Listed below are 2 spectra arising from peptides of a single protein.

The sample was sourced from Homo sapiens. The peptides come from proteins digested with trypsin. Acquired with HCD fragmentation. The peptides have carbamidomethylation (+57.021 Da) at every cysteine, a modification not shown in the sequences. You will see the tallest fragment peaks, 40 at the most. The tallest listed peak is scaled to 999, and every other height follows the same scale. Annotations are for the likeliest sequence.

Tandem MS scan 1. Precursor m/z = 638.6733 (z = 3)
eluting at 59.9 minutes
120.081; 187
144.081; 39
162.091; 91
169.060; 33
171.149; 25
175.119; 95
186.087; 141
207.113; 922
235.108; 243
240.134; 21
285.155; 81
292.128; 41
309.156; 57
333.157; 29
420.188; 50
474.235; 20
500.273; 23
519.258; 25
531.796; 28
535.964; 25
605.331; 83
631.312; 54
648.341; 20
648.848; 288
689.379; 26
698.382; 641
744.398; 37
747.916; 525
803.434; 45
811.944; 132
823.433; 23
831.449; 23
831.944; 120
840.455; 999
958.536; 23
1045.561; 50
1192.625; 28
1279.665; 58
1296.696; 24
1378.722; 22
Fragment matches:
* 175.12 = y1
* 648.34 = y4
* 531.80 = y8^2
* 605.33 = y9^2
* 1296.70 = y10
* 648.85 = y10^2
* 698.38 = y11^2
* 747.92 = y12^2
* 811.94 = y13^2
* 840.46 = y14^2
* 235.11 = b2
* 292.13 = b3
* 420.19 = b4
* 519.26 = b5
* 500.27 = y3-NH3
* 631.31 = y4-NH3
* 744.40 = y5-NH3
* 958.54 = y7-NH3
* 1045.56 = y8-NH3
* 1192.63 = y9-NH3
* 1279.67 = y10-NH3
* 1378.72 = y11-NH3
* 689.38 = y11-H2O^2
* 803.43 = y13-NH3^2
* 831.45 = y14-H2O^2
* 831.94 = y14-NH3^2
* 207.11 = a2
* 186.09 = internal GQ
* 285.16 = internal GQV
* 333.16 = internal FGQ
* 120.08 = imm. F
Top hit: SFGQVVSFSTLIMWRR [near certain, 99%]

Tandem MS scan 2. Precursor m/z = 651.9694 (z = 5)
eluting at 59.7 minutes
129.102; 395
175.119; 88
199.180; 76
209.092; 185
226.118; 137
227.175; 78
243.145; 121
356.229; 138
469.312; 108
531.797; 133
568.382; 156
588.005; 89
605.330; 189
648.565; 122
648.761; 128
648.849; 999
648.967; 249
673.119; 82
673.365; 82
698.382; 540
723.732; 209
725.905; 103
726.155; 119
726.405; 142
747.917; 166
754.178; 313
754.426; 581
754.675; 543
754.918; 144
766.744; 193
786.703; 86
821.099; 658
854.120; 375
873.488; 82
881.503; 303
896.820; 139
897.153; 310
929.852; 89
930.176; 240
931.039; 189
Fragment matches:
* 175.12 = y1
* 531.80 = y8^2
* 605.33 = y9^2
* 648.85 = y10^2
* 698.38 = y11^2
* 747.92 = y12^2
* 723.73 = y18^3
* 766.74 = y19^3
* 821.10 = y20^3
* 854.12 = y21^3
* 896.82 = y22^3
* 243.15 = b2
* 356.23 = b3
* 469.31 = b4
* 568.38 = b5
* 881.50 = b15^2
* 588.01 = b15^3
* 931.04 = b16^2
* 226.12 = b2-NH3
* 648.57 = precursor-NH3^5
* 199.18 = internal LI-CO
* 227.18 = internal LI
* 648.76 = precursor-NH3^5 isotope
* 648.97 = precursor-NH3^5 2nd isotope
* 897.15 = y22^3 isotope
Top hit: NKLIVKVYEVRSFGQVVSFSTLIMWRR [near certain, 99%]

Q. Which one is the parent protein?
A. Testis-specific Y-encoded-like protein 6 (TSPYL6, Q8N831).

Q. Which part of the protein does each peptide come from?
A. NKLIVKVYEVRSFGQVVSFSTLIMWRR (306-332), SFGQVVSFSTLIMWRR (317-332).

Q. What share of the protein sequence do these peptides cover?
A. Coverage: 27 of 410 residues, 7%.